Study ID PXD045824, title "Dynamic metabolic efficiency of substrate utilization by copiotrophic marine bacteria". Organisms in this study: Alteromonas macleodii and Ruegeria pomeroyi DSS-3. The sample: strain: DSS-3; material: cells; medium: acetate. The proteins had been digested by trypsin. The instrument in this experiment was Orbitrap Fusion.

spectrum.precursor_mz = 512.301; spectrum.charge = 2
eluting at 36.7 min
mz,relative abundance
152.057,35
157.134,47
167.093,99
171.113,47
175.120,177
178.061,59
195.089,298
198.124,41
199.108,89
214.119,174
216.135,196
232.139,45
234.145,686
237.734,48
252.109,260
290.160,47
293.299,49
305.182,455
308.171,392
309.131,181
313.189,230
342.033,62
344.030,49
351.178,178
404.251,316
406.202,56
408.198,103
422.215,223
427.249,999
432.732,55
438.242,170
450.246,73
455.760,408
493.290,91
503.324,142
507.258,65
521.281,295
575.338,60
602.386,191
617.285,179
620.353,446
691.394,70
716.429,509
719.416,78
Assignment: LGHNVVVASK
Reliability: very strong
Monoisotopic mass: 1022.5873 Da; Backbone bonds with an ion: 8 of 9; Source protein: Uncharacterized protein (SPO0727, Q5LVH4)
Annotation:
  234.145 y(2)
  305.182 y(3)
  404.251 y(4)
  503.324 y(5)
  602.386 y(6)
  716.429 y(7)
  427.249 y(8)++
  455.760 y(9)++
  171.113 b(2)
  308.171 b(3)
  422.215 b(4)
  521.281 b(5)
  620.353 b(6)
  719.416 b(7)
  216.135 y(2)-H2O
  290.160 b(3)-H2O
  493.290 a(5)
  167.093 internal GH-CO
  195.089 internal GH
  214.119 internal NV
  252.109 internal HN
  309.131 internal GHN
  313.189 internal NVV
  351.178 internal HNV
  408.198 internal GHNV
  450.246 internal HNVV